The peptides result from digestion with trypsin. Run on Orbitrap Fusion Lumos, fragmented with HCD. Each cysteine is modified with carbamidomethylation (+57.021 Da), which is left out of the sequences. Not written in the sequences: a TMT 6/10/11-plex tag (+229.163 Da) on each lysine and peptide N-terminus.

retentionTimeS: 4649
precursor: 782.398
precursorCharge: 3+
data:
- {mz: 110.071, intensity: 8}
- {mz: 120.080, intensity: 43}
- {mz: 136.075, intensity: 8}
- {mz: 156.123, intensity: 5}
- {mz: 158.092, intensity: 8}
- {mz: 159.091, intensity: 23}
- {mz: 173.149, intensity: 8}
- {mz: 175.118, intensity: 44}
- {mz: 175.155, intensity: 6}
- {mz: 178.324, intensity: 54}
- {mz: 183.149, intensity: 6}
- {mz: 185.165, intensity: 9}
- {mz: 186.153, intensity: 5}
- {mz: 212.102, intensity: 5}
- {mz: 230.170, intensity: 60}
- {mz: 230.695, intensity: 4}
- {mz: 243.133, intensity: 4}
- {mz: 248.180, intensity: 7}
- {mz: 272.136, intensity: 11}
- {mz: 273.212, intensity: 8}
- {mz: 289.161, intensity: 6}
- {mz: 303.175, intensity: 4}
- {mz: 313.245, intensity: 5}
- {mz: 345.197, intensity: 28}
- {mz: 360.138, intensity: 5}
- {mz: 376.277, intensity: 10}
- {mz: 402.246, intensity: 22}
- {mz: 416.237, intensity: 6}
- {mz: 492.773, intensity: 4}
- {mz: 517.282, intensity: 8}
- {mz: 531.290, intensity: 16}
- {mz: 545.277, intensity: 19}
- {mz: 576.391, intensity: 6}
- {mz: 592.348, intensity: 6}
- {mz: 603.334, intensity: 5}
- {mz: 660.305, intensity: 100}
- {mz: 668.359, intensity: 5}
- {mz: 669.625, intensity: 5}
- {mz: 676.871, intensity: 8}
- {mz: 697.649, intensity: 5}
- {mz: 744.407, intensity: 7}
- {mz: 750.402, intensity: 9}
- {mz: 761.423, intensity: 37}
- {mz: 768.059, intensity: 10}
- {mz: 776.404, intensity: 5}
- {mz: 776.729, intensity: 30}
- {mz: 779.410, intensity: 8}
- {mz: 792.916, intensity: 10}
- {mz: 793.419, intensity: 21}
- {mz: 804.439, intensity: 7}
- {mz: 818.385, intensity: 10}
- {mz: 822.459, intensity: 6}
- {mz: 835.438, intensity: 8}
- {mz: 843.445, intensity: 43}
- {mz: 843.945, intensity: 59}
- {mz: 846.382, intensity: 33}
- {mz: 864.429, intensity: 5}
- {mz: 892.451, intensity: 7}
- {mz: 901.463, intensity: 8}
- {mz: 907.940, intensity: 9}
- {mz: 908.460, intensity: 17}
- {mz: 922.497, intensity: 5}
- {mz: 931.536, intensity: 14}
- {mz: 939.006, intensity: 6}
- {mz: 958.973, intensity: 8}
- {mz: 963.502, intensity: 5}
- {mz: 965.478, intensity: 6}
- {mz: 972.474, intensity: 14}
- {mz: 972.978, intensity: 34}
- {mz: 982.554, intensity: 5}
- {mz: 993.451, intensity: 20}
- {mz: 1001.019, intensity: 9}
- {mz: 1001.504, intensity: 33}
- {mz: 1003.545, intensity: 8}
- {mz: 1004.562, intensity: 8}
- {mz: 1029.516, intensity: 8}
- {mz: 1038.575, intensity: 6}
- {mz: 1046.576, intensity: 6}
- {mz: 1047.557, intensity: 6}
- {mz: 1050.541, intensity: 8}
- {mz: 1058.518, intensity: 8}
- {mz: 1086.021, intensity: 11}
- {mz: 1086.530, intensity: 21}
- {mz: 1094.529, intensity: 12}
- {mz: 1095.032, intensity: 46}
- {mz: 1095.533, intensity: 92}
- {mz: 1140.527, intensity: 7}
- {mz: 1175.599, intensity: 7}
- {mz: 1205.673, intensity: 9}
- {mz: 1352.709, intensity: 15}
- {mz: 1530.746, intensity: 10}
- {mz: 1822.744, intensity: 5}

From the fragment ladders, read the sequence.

The precursor at m/z 782.398 with charge 3+ has a neutral mass of 2344.172 Da.

Series: y; read from: C-terminus; start: water plus a proton (19.018):
y1 175.118: +156.100 = R
y2 289.161: +114.043 = N
y3 402.246: +113.085 = L/I
y4 531.290: +129.044 = E
y ion 1205.673: +674.383 = a gap of unknown composition
Delta mass, final y ion to intact peptide (MH+): 1139.51 = a gap of unknown composition

The b ions, taken from the N-terminus, build up from a proton (1.007):
b1 345.197: +344.190 = D with the terminal +229.16
b2 416.237: +71.040 = A
b3 545.277: +129.040 = E
b4 660.305: +115.028 = D
b5 846.382: +186.077 = W
b6 993.451: +147.069 = F
b7 1140.527: +147.076 = F

Together the steps give DAEDWFF<674.383>ELNR, with each open stretch written as its mass. Leu and Ile weigh the same, so both are written L.

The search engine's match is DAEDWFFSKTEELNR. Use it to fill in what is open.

674.383 = SK(+229.16)TE (calculated 674.380)
Whole peptide: calculated 2344.174 Da, measured 2344.172.

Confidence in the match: 0.99
Labelled peaks: 120.080 = imm F; 158.092 = y1-NH3; 159.091 = imm W; 175.118 = y1; 230.170 = cleaved tag; 243.133 = internal EL; 272.136 = y2-NH3; 289.161 = y2; 345.197 = b1; 360.138 = internal TEE; 402.246 = y3; 416.237 = b2; 517.282 = a3; 531.290 = y4; 545.277 = b3; 603.334 = y8^2+; 660.305 = b4; 668.359 = y9-NH3^2+; 676.871 = y9^2+; 750.402 = y10^2+; 776.404 = precursor-H2O^3+; 776.729 = precursor-NH3^3+; 792.916 = b9^2+; 818.385 = a5; 843.445 = b10^2+; 843.945 = b10^2+ 13C; 846.382 = b5; 892.451 = y12-NH3^2+; 907.940 = b11^2+; 965.478 = y13^2+; 972.474 = b12^2+; 993.451 = b6; 1086.021 = b14^2+; 1086.530 = b14^2+ 13C; 1140.527 = b7; 1205.673 = y8